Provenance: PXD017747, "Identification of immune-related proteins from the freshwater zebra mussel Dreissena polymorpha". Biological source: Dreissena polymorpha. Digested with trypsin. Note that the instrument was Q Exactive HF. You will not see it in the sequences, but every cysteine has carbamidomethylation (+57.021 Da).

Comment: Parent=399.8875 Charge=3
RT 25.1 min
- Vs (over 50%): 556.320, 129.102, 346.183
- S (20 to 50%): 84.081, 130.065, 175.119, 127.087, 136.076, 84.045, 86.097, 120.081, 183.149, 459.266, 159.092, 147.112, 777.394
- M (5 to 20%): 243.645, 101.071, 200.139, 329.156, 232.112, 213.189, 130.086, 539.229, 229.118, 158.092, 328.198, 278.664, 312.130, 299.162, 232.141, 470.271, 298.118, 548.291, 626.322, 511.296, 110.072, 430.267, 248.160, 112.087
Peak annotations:
175.119	y1 +R
232.141	y2 +G
346.183	y3 +N
459.266	y4 +I
556.320	y5 +P
278.664	y5^2
200.139	b2 +AK
328.198	b3 +Q
158.092	y1-NH3
329.156	y3-NH3
84.045	Imm-Q-NH3
84.081	Imm-K-NH3
86.097	Imm-L/I
101.071	Imm-Q
112.087	Imm-R-NH3
159.092	Imm-W
Best match: AKQWQPINGR, 99%
Elemental formula: C53H84N18O14
Intensity explained: 50%
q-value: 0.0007
Organism: Dreissena polymorpha